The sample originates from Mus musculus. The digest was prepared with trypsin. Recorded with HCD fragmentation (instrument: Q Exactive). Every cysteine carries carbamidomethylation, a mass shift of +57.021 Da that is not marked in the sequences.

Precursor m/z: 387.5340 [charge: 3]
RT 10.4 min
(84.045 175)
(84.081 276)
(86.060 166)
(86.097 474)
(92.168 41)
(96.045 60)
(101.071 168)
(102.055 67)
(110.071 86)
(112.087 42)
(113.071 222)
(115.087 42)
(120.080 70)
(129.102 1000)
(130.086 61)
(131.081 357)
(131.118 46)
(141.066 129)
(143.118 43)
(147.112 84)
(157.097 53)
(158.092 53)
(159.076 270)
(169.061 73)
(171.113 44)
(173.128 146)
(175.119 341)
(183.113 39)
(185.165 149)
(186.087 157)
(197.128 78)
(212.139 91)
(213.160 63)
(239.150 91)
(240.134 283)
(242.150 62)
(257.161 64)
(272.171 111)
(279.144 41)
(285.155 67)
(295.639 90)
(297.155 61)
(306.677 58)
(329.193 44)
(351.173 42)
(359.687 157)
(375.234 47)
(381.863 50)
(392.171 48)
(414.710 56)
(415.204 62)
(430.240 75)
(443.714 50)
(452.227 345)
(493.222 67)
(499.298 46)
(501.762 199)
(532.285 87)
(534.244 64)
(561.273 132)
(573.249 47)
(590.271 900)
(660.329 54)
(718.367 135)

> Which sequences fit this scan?
GTVGQKPTCGR, 99%

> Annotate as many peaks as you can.
84.045 is imm Q-NH3, 84.081 is imm K-NH3, 101.071 is imm Q, 112.087 is imm R-NH3, 129.102 is VG-CO internal, 131.081 is a2, 141.066 is b2-H2O, 157.097 is VG internal, 158.092 is y1-NH3, 159.076 is b2, 175.119 is y1, 186.087 is GQ internal, 240.134 is b3-H2O, 257.161 is QK internal, 285.155 is VGQ internal, 295.639 is y5 2+, 297.155 is b4-H2O, 351.173 is y6-NH3 2+, 359.687 is y6 2+, 392.171 is y3, 414.710 is y7-H2O 2+, 415.204 is y7-NH3 2+, 443.714 is y8-NH3 2+, 452.227 is y8 2+, 493.222 is y4, 501.762 is y9 2+, 573.249 is y5-NH3, 590.271 is y5, 718.367 is y6

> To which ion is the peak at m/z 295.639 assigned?
m/z 295.639 corresponds to y5 2+, i.e. the last 5 residues (PTCGR), charge 2+.